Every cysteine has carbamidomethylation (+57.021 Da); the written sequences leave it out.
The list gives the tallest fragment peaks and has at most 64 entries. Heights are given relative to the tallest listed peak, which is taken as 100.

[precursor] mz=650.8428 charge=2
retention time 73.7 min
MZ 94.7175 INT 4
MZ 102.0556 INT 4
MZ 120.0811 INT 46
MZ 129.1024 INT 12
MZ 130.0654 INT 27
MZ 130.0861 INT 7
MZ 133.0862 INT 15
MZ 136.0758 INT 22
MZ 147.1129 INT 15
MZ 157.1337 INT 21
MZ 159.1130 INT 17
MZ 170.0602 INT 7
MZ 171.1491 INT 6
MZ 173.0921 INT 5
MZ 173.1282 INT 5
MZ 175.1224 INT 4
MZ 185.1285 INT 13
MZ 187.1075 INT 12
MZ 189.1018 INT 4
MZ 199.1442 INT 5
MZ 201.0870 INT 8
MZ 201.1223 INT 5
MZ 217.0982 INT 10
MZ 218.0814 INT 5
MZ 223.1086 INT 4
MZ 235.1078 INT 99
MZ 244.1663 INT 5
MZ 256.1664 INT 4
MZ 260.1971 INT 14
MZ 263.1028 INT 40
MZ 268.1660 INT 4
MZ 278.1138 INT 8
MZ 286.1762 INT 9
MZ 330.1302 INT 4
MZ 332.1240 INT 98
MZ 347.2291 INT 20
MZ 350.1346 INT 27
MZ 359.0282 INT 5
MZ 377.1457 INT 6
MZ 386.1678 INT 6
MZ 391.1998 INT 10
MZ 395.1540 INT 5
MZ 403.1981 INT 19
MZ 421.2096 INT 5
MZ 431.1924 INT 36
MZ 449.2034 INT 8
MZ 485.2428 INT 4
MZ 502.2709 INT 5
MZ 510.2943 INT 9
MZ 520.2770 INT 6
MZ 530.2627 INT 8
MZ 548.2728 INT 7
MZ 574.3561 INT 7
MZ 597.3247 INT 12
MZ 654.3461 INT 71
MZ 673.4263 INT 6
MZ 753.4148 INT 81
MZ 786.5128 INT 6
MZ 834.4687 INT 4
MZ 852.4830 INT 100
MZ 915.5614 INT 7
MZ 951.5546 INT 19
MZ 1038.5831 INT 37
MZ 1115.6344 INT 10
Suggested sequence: N[Deamidated]FSVVVGSYSLK (99%)
Modified residues: deamidation on N1; Monoisotopic mass: 1299.6711 Da; Bond coverage: 10 of 11; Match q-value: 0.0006; Residues the ladder does not order: N1-F2
Peak labels: {"852.48": "y8", "235.11": "a2", "332.12": "b3-H2O", "753.41": "y7", "654.35": "y6", "120.08": "imm(F)", "263.10": "b2", "1038.58": "y10", "431.19": "b4-H2O", "350.13": "b3", "136.08": "imm(Y)", "347.23": "y3", "951.55": "y9", "159.11": "SV-CO internal", "147.11": "y1", "260.20": "y2", "187.11": "SV internal", "597.32": "y5", "129.10": "y1-H2O", "510.29": "y4", "286.18": "SVV internal", "530.26": "b5-H2O", "449.20": "b4", "548.27": "b5", "130.09": "y1-NH3", "171.15": "VV-CO internal", "520.28": "a5", "421.21": "a4", "199.14": "VV internal", "173.13": "SL-CO internal", "395.15": "GSYS internal", "201.12": "SL internal", "256.17": "VVG internal", "268.17": "SVV-H2O internal", "834.47": "y8-H2O"}

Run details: The biological material was derived from Segatella baroniae B14. Peptides were produced with trypsin as the protease. Fragmentation by HCD; spectra measured on Q Exactive HF.